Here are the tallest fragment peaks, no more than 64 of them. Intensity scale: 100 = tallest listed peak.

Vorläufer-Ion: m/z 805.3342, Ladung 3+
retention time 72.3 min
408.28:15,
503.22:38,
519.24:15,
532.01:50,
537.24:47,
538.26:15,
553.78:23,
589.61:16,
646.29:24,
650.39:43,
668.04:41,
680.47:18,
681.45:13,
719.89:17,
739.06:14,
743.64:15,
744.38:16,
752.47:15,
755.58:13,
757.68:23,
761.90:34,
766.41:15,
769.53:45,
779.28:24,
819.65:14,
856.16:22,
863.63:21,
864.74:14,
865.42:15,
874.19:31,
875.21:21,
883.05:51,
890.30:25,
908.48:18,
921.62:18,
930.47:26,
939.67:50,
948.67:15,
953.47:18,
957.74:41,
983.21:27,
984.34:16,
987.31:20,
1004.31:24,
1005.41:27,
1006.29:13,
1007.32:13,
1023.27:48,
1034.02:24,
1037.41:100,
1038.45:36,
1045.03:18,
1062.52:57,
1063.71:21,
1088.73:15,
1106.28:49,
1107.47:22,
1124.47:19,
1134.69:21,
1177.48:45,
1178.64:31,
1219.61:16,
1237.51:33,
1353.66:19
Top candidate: [Formyl]-ATFGC[Carbamidomethyl]HDGYSLDGPEEIEC[Carbamidomethyl]TK (medium, 70%); else AT[Formyl]FGC[Carbamidomethyl]HDGYSLDGPEEIEC[Carbamidomethyl]TK (very low, 10%)
Positional isomers that this scan does not fully resolve.
Peak labels (top candidate):
1037.41: b9
1062.52: y9
883.05: b16++
939.67: b17++
532.01: y9++
537.24: y4
1177.48: y10
650.39: y5
503.22: y8++
1038.45: b9 isotope
1237.51: b11
874.19: b8 or b16-H2O++
1178.64: y10 isotope
1005.41: y8 or y17++
930.47: b17-H2O++
1034.02: y18++
779.28: y6
646.29: y11++
553.78: b10-H2O++
1134.69: b20++
1063.71: y9 isotope
1124.47: b10
908.48: y7
680.47: y12-H2O++
589.61: y10++
408.28: y3
538.26: y4 isotope
519.24: y4-H2O or b9++

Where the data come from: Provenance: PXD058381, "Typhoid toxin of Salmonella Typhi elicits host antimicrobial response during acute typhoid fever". Sample from Homo sapiens. Sample details: material: blood plasma, immunodepleted of 14 abundant proteins. The peptides result from digestion with trypsin. Spectra were recorded on LTQ Orbitrap Elite using CID fragmentation. The fragment scans are low resolution (about ±0.5 m/z).